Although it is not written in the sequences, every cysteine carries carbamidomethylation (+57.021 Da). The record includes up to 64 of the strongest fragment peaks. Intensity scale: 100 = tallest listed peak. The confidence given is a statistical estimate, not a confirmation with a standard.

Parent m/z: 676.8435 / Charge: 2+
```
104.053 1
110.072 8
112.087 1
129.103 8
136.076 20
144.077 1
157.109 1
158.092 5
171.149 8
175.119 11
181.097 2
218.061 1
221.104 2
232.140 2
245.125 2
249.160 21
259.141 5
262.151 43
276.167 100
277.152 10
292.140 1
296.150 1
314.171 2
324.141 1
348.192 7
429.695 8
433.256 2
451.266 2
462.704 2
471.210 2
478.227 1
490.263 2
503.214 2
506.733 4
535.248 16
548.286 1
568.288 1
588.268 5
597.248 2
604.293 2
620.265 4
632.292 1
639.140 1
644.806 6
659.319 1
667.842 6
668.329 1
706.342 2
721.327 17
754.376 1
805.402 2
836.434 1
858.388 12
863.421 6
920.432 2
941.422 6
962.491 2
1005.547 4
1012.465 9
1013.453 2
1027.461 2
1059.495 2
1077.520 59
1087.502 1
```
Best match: YLRDVSEVDTR
Confidence: high
Lower-ranked matches: none close
Mods: none
Molecular formula: C57H93N17O21
Calculated mass: 1351.6732 Da
Cleavages seen: 8 of 10
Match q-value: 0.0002
From protein: 2-Hydroxyacid oxidase 2 (HAO2, Q9NYQ3)
Protein positions: 51-61
Observed mass: 1351.672 Da
Ion assignments:
```
104.053 1 [unknown]
110.072 8 [unknown]
112.087 1 [imm. R-NH3]
129.103 8 [unknown]
136.076 20 [imm. Y]
144.077 1 [unknown]
157.109 1 [y1-H2O]
158.092 5 [y1-NH3]
171.149 8 [unknown]
175.119 11 [y1]
181.097 2 [unknown]
218.061 1 [unknown]
221.104 2 [unknown]
232.140 2 [unknown]
245.125 2 [unknown]
249.160 21 [a2]
259.141 5 [b2-H2O]
262.151 43 [unknown]
276.167 100 [y2]
277.152 10 [b2]
292.140 1 [unknown]
296.150 1 [unknown]
314.171 2 [unknown]
324.141 1 [unknown]
348.192 7 [unknown]
429.695 8 [unknown]
433.256 2 [b3]
451.266 2 [unknown]
462.704 2 [unknown]
471.210 2 [unknown]
478.227 1 [unknown]
490.263 2 [y4]
503.214 2 [unknown]
506.733 4 [unknown]
535.248 16 [unknown]
548.286 1 [b4]
568.288 1 [unknown]
588.268 5 [unknown]
597.248 2 [unknown]
604.293 2 [unknown]
620.265 4 [unknown]
632.292 1 [unknown]
639.140 1 [unknown]
644.806 6 [unknown]
659.319 1 [unknown]
667.842 6 [parent-H2O^2]
668.329 1 [parent-NH3^2]
706.342 2 [y6]
721.327 17 [unknown]
754.376 1 [unknown]
805.402 2 [y7]
836.434 1 [unknown]
858.388 12 [unknown]
863.421 6 [b7]
920.432 2 [y8]
941.422 6 [unknown]
962.491 2 [b8]
1005.547 4 [unknown]
1012.465 9 [unknown]
1013.453 2 [unknown]
1027.461 2 [unknown]
1059.495 2 [b9-H2O]
1077.520 59 [b9]
1087.502 1 [unknown]
```
Probable co-eluting peptide: IYAM[+15.9949]HWGTDSR (2+), giving y2 262.151, b3 348.192, y4 478.227, y5 535.248, y6 721.327, y7 858.388

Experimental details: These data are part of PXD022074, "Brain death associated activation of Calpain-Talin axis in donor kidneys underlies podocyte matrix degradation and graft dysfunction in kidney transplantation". The material is from Homo sapiens. Conditions of this sample: run type: fraction series; material: kidney cortex biopsy, pooled; fraction: gel slice 16. Proteins were digested with trypsin. MS/MS acquired on Q Exactive HF.